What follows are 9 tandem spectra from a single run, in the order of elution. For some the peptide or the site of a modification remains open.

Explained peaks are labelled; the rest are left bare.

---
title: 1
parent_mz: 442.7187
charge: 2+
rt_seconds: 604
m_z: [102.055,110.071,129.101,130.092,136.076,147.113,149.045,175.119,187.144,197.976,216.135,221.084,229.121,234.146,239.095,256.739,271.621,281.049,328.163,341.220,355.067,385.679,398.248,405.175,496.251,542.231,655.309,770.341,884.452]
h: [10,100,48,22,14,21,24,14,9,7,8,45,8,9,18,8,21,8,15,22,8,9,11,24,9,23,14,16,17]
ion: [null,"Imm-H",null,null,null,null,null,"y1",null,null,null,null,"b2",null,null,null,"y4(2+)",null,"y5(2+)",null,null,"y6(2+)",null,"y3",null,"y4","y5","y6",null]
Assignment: LDLHDDR via the M+1 peak
Assignment confidence: 98%
Chemical formula: C36H58N12O14
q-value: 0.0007
Observed mass: 883.423 Da (M+1 peak)

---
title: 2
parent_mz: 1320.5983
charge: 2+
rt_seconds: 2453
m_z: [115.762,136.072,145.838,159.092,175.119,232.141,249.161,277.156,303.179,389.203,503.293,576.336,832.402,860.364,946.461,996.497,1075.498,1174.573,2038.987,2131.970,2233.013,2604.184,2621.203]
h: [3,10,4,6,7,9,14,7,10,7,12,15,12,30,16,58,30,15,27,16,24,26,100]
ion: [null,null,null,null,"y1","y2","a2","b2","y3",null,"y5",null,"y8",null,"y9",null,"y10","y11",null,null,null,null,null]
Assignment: YIETYGSLNN[+0.9840]GDHVENAEESLAGR via the M+1 peak
Assignment confidence: 60%
Not ruled out: YIETYGSLN[+0.9840]NGDHVENAEESLAGR via the M+1 peak 15%; YIETYGSLNNGDHVENAEESLAGR via the M+2 peak 10%
Either deamidation, or the instrument picked a heavier isotope.
Observed mass: 2639.182 Da (M+1 peak)

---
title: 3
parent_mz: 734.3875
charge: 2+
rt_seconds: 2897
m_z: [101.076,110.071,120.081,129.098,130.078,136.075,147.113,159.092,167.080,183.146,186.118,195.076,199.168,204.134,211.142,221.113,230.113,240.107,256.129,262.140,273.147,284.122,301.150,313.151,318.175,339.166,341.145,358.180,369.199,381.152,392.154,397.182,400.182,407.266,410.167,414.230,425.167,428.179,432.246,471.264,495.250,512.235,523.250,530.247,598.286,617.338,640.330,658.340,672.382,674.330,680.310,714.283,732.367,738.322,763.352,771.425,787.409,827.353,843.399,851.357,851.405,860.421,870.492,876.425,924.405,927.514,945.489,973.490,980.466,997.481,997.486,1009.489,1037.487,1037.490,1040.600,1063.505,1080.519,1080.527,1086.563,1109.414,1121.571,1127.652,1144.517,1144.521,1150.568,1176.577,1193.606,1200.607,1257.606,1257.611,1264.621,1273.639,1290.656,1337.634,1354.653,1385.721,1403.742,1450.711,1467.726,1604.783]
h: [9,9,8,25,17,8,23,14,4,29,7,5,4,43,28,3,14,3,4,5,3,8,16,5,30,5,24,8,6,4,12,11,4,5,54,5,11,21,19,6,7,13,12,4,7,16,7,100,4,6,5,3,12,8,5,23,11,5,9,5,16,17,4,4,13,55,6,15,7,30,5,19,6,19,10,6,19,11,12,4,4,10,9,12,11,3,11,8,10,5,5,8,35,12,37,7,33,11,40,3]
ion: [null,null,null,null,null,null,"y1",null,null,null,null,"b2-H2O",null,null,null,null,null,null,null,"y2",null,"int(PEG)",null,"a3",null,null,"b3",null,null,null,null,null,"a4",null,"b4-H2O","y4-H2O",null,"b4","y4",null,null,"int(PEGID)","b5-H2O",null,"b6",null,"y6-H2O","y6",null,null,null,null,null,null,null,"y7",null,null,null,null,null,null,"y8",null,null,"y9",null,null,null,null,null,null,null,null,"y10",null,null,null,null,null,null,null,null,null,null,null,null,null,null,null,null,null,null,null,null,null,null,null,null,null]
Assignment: [+26.0157]-EGQSIGVIPEGIDK
Assignment confidence: 90%
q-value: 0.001
Observed mass: 1466.760 Da

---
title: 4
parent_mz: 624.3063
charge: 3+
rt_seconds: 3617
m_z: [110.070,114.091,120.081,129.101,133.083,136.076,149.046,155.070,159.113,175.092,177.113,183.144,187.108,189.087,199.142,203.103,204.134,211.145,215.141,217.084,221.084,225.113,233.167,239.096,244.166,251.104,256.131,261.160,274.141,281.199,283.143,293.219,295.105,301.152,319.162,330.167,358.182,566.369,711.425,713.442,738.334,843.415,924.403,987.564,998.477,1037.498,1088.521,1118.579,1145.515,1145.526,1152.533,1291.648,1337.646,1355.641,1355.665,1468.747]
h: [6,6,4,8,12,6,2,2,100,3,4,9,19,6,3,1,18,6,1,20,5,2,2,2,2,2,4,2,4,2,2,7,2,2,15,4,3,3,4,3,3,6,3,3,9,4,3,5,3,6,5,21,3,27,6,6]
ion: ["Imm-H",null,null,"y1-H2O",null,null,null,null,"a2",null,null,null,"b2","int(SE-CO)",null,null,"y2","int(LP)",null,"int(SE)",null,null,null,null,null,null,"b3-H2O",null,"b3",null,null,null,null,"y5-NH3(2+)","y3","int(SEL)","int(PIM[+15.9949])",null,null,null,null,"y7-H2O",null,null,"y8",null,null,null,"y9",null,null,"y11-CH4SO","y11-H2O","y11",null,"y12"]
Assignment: SVSELPIM[+15.9949]HQDWLN[+0.9840]GK
Assignment confidence: 98%
Chemical formula: C82H127N21O27S
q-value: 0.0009
Observed mass: 1869.897 Da

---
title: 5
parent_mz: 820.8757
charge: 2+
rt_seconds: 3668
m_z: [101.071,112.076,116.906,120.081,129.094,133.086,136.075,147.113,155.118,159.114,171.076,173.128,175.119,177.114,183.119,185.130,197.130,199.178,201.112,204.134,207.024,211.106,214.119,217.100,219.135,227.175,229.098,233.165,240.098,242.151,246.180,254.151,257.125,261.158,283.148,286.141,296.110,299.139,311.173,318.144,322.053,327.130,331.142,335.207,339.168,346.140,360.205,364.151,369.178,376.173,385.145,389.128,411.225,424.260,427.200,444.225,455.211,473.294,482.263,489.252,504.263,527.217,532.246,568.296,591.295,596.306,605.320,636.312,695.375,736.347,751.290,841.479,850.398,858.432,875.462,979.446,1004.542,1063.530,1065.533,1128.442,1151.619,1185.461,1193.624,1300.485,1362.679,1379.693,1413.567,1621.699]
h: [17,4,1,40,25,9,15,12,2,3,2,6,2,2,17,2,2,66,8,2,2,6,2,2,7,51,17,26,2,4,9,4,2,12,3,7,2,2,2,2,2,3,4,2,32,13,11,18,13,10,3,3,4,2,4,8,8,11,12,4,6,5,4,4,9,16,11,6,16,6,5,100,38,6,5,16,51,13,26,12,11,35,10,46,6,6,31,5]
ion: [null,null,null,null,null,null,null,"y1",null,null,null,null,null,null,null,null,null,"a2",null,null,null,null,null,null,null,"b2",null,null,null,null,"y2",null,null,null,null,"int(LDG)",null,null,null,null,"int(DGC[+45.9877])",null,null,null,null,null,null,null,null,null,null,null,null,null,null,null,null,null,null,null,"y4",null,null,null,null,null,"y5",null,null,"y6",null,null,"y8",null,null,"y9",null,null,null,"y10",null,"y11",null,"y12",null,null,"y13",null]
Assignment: LLLDGC[+45.9877]EGGMTEEVK via the M+1 peak
Assignment confidence: 99%
Chemical formula: C67H114N16O25S3
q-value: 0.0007
Observed mass: 1639.737 Da (M+1 peak)

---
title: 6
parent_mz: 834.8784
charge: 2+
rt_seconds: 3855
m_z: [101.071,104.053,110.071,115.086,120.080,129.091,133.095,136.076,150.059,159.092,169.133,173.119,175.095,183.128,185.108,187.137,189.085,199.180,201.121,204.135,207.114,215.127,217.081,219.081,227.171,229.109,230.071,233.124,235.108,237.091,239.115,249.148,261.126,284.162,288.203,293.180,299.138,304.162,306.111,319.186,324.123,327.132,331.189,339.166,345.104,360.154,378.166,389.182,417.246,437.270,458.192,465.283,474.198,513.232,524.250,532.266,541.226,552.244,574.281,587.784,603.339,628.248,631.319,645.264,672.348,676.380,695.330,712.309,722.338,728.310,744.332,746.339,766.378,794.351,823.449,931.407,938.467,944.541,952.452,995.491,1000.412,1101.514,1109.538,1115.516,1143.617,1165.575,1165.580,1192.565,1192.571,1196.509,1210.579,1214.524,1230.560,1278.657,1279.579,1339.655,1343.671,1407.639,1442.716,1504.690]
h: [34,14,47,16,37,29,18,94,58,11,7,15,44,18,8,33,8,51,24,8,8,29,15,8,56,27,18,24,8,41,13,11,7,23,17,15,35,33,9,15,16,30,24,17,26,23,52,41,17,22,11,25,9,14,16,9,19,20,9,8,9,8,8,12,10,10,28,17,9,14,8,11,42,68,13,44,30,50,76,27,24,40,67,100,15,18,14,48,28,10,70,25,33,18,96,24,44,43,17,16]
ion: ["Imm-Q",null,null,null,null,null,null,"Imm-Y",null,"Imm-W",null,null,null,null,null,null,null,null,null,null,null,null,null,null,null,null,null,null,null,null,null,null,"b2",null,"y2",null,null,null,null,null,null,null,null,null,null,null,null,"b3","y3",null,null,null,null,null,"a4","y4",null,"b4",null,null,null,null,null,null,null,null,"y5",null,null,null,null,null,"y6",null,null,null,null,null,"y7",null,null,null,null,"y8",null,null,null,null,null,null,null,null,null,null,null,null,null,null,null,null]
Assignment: YPQYYWAYDELR via the M+2 peak
Assignment confidence: 90%
Chemical formula: C81H103N17O22
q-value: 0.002
Observed mass: 1667.742 Da (M+2 peak)

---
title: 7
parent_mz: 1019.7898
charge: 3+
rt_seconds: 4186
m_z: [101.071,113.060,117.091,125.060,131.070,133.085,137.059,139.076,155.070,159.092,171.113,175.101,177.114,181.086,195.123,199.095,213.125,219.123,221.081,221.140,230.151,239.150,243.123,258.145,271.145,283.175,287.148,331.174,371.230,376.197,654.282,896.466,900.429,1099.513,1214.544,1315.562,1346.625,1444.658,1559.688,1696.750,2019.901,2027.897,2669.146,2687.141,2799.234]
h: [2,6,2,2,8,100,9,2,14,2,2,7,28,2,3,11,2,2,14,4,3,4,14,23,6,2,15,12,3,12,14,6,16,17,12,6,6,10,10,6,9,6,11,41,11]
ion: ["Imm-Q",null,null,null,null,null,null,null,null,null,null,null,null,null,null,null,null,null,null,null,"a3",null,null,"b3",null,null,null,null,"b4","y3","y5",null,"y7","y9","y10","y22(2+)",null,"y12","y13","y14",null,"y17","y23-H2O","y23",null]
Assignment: SGILGENNNMVTMHDVMDAQFVYDNSR
Assignment confidence: 90%
Chemical formula: C127H197N37O45S3
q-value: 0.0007
Observed mass: 3056.348 Da

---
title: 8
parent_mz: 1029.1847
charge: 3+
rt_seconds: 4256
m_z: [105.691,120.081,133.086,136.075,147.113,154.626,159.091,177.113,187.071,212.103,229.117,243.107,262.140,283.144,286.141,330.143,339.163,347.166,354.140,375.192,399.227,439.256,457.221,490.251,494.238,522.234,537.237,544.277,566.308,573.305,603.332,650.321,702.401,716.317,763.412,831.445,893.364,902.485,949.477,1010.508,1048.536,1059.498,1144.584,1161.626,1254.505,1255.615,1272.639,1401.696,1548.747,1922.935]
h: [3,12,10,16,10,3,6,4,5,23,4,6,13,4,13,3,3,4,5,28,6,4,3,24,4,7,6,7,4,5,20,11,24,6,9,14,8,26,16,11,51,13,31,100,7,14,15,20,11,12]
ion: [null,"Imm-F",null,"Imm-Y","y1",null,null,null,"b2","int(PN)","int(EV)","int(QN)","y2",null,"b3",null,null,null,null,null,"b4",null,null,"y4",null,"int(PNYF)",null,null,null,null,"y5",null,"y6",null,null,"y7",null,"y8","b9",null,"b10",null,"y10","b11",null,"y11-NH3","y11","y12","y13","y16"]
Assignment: GEVILGEHNVLPNYFEQNQAEVLDLDK via the M+2 peak
Assignment confidence: 98%
Chemical formula: C137H211N35O46
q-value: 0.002
Observed mass: 3084.532 Da (M+2 peak)

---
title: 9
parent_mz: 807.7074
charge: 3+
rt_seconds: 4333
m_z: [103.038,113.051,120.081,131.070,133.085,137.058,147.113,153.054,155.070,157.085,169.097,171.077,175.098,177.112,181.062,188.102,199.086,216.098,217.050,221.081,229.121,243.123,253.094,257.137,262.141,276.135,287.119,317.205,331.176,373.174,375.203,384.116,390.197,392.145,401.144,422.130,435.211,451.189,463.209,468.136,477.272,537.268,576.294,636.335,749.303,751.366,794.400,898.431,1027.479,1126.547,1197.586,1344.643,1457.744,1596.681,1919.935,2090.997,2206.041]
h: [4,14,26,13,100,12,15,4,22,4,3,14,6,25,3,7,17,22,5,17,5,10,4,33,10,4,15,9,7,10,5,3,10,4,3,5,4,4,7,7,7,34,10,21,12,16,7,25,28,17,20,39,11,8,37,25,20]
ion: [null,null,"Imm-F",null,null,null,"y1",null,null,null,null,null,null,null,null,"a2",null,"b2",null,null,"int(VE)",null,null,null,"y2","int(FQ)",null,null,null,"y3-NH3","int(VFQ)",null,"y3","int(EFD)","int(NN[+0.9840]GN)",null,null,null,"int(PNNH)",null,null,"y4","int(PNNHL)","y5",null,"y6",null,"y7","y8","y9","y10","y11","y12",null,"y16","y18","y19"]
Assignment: TNN[+0.9840]GNPNNHLFAVEFDVFQDK
Assignment confidence: 75%
Not ruled out: TNNGN[+0.9840]PNNHLFAVEFDVFQDK 10%; something else 15%
Observed mass: 2420.100 Da

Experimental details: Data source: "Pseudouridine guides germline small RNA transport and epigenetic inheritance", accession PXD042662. The biological source of the sample is Arabidopsis thaliana. The study asks whether pseudouridine marks inherited germline small RNAs in Arabidopsis and mouse. This proteomics part immunoprecipitates GFP-tagged NHP2, a cofactor of the pseudouridine synthase DKC1, from Arabidopsis plants and compares it with control immunoprecipitations from wild-type Col-0 plants to find interacting proteins such as Argonautes. Anti-GFP magnetic bead co-IP from GFP-NHP2 or Col-0 tissue; in-solution trypsin digestion (TCEP, MMTS); Evosep One 88 min gradient on C18 column; Orbitrap Exploris 480, positive mode DDA, HCD. The sample: extract: anti-GFP immunoprecipitation. Digestion of the proteins employed trypsin. MS used: Orbitrap Exploris 480.